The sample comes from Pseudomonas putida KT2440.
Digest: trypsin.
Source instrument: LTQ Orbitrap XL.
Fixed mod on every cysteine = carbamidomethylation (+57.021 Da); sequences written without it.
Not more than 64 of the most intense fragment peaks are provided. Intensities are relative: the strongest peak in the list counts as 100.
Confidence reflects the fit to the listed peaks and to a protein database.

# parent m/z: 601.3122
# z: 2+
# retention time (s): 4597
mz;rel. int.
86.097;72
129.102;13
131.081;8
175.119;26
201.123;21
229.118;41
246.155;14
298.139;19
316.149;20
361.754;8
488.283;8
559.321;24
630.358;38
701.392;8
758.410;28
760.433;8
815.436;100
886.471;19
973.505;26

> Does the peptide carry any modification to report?
None to report.

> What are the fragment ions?
175.119 y1 | 246.155 y2 | 488.283 y4 | 559.321 y5 | 630.358 y6 | 701.392 y7 | 758.410 y8 | 815.436 y9 | 886.471 y10 | 973.505 y11 | 229.118 b2 | 316.149 b3 | 298.139 b3-H2O | 201.123 a2 | 86.097 imm(L/I)

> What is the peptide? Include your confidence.
LDSAGGAAALEAR (prob. 99%)

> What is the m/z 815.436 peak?
mz=815.436; ion=y9; description=the last 9 residues (GGAAALEAR), charge 1+

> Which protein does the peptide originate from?
Ribonucleoside-diphosphate reductase subunit beta (nrdB, Q88NN0), residues 33 to 45.

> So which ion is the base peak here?
That's y9 at m/z 815.436, in other words the last 9 residues (GGAAALEAR), charge 1+.